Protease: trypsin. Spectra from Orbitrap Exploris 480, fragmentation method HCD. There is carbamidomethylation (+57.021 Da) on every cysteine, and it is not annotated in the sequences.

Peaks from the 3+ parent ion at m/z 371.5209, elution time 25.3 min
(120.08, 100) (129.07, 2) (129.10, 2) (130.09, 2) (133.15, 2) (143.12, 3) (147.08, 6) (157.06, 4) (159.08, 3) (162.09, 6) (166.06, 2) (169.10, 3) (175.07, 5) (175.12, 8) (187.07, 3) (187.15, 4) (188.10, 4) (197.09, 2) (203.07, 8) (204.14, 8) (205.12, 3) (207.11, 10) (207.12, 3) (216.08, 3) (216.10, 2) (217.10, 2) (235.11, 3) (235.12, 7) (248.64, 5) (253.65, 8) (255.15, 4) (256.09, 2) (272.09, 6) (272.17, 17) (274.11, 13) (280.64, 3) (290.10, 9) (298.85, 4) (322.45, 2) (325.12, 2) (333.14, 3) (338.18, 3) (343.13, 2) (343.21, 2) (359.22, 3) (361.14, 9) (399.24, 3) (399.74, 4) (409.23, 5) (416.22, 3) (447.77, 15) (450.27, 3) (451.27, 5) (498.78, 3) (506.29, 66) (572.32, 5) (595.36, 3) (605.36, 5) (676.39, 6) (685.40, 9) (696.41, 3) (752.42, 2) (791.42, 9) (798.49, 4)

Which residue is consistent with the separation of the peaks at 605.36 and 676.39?
Difference 71.03, in line with alanine (A) (residue mass 71.04).

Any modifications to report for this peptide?
No, there is none to report.

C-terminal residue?
R, arginine.

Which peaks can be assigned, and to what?
y(1)+ = 175.12, y(2)+ = 272.17, y(3)+ = 409.23, y(3)++ = 205.12, y(4)+ = 506.29, y(4)++ = 253.65, y(5)+ = 605.36, y(6)+ = 676.39, y(7)+ = 791.42, b(2)+ = 235.11, y(2)-NH3+ = 255.15, b(2)-H2O+ = 217.10, a(2)+ = 207.11, int. SS-CO = 147.08, int. SS-H2O = 157.06, int. DA-CO = 159.08, int. SS = 175.07, int. DA = 187.07, int. SD = 203.07, int. PH-CO = 207.12, int. PH = 235.12, int. SDA-H2O = 256.09, int. SSD-H2O = 272.09, int. SDA = 274.11, int. SSD = 290.10, int. SSDA = 361.14, imm. F = 120.08

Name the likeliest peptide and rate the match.
FSSDAVPHPR (near certain, 99%)

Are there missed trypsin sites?
Zero missed sites.

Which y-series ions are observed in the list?
y1, y2, y3, y4, y5, y6 and y7.